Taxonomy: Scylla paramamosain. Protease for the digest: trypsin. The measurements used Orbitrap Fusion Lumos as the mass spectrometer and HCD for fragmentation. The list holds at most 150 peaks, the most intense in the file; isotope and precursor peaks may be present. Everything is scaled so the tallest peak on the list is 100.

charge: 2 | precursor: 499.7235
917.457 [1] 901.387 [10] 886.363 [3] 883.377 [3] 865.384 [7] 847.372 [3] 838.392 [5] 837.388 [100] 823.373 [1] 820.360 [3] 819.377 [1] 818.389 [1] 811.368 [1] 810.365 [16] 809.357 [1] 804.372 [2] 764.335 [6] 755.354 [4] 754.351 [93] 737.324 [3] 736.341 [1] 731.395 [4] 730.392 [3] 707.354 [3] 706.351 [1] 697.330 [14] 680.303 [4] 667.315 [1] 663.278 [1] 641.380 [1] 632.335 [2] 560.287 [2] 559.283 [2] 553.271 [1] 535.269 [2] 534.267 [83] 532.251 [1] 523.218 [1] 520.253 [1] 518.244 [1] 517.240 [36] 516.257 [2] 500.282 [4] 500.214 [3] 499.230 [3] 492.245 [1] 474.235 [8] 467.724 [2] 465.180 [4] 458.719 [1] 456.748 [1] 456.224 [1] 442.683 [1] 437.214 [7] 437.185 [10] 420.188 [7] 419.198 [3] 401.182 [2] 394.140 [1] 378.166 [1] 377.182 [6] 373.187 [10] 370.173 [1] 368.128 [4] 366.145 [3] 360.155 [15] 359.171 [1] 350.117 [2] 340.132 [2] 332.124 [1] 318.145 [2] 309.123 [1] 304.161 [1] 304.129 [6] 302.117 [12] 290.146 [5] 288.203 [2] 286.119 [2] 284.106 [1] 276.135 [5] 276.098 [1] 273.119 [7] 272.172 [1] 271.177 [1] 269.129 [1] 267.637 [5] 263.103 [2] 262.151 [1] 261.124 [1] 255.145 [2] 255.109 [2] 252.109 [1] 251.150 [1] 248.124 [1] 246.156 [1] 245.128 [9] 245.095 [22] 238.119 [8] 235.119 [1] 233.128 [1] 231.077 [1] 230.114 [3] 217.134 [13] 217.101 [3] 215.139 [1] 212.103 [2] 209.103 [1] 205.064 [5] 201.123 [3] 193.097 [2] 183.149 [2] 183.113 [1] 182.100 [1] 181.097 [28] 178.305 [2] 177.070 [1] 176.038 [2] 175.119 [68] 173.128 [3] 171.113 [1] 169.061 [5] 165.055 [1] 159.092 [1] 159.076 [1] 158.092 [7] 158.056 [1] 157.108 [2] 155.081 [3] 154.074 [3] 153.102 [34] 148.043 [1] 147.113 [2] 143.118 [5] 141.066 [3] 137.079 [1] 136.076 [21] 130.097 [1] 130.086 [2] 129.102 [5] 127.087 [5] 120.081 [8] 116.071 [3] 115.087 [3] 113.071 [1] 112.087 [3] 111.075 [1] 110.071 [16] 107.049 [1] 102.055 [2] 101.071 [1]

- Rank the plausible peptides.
  PM[+15.9949]GYPFDR (0.99)

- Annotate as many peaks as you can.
  112.087 (immonium R-NH3), 120.081 (immonium F), 136.076 (immonium Y), 137.079 (immonium Y iso1), 157.108 (y(1)-H2O), 158.092 (y(1)-NH3), 175.119 (y(1)), 177.070 (int(M[+15.9949]G-CO)), 181.097 (b(2)-CH4SO), 182.100 (b(2)-CH4SO iso1), 205.064 (int(M[+15.9949]G)), 217.101 (a(2)), 217.134 (int(PF-CO)), 233.128 (int(YP-CO)), 238.119 (b(3)-CH4SO), 245.095 (b(2)), 245.128 (int(PF)), 261.124 (int(YP)), 263.103 (int(FD)), 267.637 (y(4) 2+), 273.119 (y(2)-NH3), 284.106 (b(3)-H2O), 290.146 (y(2)), 302.117 (b(3)), 318.145 (int(GYP)), 360.155 (int(PFD)), 368.128 (int(M[+15.9949]GY)), 401.182 (b(4)-CH4SO), 420.188 (y(3)-NH3), 437.185 (a(4)), 437.214 (y(3)), 442.683 (y(7)-NH3 2+), 465.180 (b(4)), 467.724 (parent-CH4SO 2+), 516.257 (y(4)-H2O), 517.240 (y(4)-NH3), 518.244 (y(4)-NH3 iso1), 523.218 (int(YPFD)), 534.267 (y(4)), 535.269 (y(4) iso1), 680.303 (y(5)-NH3), 697.330 (y(5)), 736.341 (y(6)-H2O), 737.324 (y(6)-NH3), 754.351 (y(6)), 755.354 (y(6) iso1), 837.388 (y(7)-CH4SO), 838.392 (y(7)-CH4SO iso1), 883.377 (y(7)-H2O), 901.387 (y(7))

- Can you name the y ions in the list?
  y1, y2, y3, y4, y5, y6 and y7.